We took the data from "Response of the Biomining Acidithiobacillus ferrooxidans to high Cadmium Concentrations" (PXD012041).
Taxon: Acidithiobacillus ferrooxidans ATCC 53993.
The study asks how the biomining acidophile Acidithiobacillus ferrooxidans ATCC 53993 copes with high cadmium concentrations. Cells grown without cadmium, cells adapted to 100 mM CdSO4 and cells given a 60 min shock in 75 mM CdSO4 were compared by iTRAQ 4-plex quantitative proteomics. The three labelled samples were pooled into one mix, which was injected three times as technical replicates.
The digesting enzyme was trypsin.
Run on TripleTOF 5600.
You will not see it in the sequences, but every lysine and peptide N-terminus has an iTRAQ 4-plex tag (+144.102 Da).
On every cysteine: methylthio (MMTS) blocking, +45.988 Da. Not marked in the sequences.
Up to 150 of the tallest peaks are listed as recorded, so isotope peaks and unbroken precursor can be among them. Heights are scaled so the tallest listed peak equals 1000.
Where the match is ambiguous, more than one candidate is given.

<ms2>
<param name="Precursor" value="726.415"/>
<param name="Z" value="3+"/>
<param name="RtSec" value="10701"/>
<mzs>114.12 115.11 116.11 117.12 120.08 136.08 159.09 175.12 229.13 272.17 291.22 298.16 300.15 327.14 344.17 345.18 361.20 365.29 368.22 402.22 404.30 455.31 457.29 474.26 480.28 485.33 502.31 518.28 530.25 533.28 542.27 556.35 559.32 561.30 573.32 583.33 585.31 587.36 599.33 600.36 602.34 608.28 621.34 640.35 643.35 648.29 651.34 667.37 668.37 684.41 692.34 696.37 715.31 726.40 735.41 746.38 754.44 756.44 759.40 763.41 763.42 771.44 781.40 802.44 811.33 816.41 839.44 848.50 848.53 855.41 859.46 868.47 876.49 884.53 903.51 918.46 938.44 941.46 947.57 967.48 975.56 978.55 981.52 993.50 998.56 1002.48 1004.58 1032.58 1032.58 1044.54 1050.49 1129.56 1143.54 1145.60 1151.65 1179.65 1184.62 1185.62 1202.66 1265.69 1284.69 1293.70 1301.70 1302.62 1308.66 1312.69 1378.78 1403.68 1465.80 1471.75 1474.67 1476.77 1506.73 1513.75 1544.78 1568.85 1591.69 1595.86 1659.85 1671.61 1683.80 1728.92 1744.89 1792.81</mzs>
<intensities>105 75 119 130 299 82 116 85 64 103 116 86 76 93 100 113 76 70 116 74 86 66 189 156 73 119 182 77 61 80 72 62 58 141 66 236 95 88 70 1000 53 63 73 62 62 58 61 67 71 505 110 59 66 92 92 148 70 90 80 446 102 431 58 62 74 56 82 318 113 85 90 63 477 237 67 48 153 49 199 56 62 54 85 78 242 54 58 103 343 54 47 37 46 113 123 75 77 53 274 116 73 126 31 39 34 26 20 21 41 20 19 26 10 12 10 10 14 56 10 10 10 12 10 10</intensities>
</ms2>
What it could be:
1. RALDYLVGFNLSPLLWR, probability 0.99
Elemental formula: C101[13C]3H161N26[15N]O24 | Monoisotopic mass: 2176.2279 Da | Share of listed intensity explained: 50% | Species: Acidithiobacillus ferrooxidans | Precursor neutral mass: 2176.223 Da | Order taken from the database: R1-A2
Fragment matches:
* 600.36 = b4
* 684.41 = y5
* 876.49 = b6
* 771.44 = y6
* 1032.58 = b8
* 120.08 = imm(F)
* 1202.66 = y10
* 998.56 = y8
* 884.53 = y7
* 583.33 = b4-NH3
* 947.57 = a7
* 746.38 = b5-NH3
* 117.12 = reporter ion
* 1293.70 = b10
* 1151.65 = a9
* 116.11 = reporter ion
* 485.33 = b3
* 159.09 = imm(W)
* 114.12 = reporter ion
* 763.42 = b5
* 344.17 = y2-NH3
* 859.46 = b6-NH3
* 587.36 = y4
* 175.12 = y1
* 136.08 = imm(Y)
* 361.20 = y2
* 300.15 = int(ALD)
* 115.11 = reporter ion
* 1179.65 = b9
* 1284.69 = y11-NH3
* 903.51 = y15(2+)
* 573.32 = y9(2+)
* 229.13 = y3-NH3(2+)
* 975.56 = b7
* 1301.70 = y11
* 1476.77 = b12-NH3